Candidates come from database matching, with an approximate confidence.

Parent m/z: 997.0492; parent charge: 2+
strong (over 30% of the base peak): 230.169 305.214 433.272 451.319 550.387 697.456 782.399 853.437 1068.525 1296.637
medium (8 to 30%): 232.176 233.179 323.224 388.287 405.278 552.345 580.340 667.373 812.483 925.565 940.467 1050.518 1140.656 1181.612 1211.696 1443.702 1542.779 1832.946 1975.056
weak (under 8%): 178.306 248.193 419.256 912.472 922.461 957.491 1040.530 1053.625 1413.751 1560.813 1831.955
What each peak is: 305.21 is whole tag; 405.28 is a1; 433.27 is b1; 451.32 is y1; 550.39 is y2; 552.35 is a2; 580.34 is b2; 667.37 is b3; 697.46 is y3; 782.40 is b4; 812.48 is y4; 853.44 is b5; 912.47 is a6; 922.46 is b6-H2O; 925.57 is y5; 940.47 is b6; 1040.53 is a7; 1050.52 is b7-H2O; 1053.63 is y6; 1068.53 is b7; 1140.66 is y7; 1181.61 is b8; 1211.70 is y8; 1296.64 is b9; 1413.75 is y10; 1443.70 is b10; 1542.78 is b11; 1560.81 is y11
Best candidate: [TMTpro]-QFSDASQLDFVK[TMTpro]
Match confidence: 99%
Modifications: a TMTpro tag on the N-terminus and a TMTpro tag on K12
Backbone bonds with an ion: 11 of 11
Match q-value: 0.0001
Observed mass: 1992.084 Da
Stretches of unproven order: none

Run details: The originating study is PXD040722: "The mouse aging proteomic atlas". Biological source: Mus musculus. Recorded for this sample: strain: C57BL/6J; genotype: wild type; mixed in run: ages 6, 15, 24 and 30 months. Proteins were proteolysed with trypsin. Tandem mass spectra were obtained on Orbitrap Fusion Lumos.